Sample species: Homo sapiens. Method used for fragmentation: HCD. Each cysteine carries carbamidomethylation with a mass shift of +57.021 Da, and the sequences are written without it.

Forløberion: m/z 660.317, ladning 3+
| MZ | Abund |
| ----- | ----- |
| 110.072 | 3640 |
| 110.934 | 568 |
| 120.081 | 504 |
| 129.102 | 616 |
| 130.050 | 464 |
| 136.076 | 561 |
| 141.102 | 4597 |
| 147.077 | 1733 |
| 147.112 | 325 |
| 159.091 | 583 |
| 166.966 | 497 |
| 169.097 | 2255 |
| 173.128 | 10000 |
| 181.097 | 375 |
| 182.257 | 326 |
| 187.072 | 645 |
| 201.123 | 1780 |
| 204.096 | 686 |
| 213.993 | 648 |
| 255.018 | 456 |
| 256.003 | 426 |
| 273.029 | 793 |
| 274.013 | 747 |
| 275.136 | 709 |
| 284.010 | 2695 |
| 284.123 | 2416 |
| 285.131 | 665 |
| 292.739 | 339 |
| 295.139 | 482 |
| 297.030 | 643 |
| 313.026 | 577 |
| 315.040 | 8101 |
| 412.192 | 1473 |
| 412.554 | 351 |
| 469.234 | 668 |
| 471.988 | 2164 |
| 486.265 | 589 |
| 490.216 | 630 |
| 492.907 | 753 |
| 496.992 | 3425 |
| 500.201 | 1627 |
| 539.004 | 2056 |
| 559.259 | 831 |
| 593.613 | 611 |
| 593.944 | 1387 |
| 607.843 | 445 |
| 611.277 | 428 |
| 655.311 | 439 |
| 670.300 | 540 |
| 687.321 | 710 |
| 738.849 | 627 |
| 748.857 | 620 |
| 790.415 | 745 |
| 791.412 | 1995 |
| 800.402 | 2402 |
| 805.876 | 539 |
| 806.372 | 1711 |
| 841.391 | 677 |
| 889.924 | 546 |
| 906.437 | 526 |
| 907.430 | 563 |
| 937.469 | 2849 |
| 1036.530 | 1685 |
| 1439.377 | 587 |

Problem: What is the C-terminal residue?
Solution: Q (glutamine).

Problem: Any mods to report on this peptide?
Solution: No modification to report.

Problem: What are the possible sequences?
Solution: SLPADTDGWVHLQFHAGQ
ID confidence: secure, 99%

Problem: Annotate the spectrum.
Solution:
  110.07 imm H
  120.08 imm F
  130.05 y1-NH3+
  147.08 y1+
  159.09 imm W
  173.13 a2+
  187.07 y2-NH3+
  201.12 b2+
  204.10 y2+
  275.14 y3+
  284.12 internal-PAD
  412.19 y4+
  469.23 y8++
  500.20 internal-PADTD
  559.26 y5+
  593.61 y16+++
  670.30 y6-NH3+
  687.32 y6+
  800.40 y7+
  805.88 y14++
  841.39 y15++
  889.92 y16++
  937.47 y8+
  1036.53 y9+